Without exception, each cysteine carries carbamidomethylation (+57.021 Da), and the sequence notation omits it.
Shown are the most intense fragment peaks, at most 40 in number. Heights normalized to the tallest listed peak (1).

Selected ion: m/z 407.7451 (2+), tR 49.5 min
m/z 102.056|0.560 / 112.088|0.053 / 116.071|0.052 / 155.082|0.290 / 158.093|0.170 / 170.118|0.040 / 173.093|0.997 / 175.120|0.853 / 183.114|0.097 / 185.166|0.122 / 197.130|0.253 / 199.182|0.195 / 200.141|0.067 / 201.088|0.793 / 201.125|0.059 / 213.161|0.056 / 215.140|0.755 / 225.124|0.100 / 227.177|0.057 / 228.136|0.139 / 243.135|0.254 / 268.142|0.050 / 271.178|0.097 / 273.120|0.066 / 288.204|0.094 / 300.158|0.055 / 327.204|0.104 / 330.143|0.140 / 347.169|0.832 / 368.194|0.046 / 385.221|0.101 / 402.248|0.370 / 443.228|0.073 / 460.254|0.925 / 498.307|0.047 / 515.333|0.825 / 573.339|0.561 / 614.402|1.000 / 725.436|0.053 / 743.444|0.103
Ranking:
1) AEVLNLR: 99%
Modifications: none | Mass error: +5.9 ppm | Intensity explained: 58% | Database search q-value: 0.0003 | Observed mass: 813.476 Da
Fragment matches: 175.120 -> y1, 288.204 -> y2, 402.248 -> y3, 515.333 -> y4, 614.402 -> y5, 743.444 -> y6, 201.088 -> b2, 300.158 -> b3, 158.093 -> y1-NH3, 271.178 -> y2-NH3, 385.221 -> y3-NH3, 498.307 -> y4-NH3, 725.436 -> y6-H2O, 173.093 -> a2, 185.166 -> int. VL-CO, 200.141 -> int. LN-CO, 213.161 -> int. VL, 228.136 -> int. LN, 327.204 -> int. VLN, 102.056 -> immonium E, 112.088 -> immonium R-NH3

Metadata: The sample analysed here came from Candida albicans. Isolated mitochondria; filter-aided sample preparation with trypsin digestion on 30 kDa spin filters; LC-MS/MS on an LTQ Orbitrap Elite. Recorded for this sample: material: isolated mitochondria; extract: FASP trypsin digest. Proteins were digested with trypsin. How were the spectra acquired? On LTQ Orbitrap Elite, using HCD.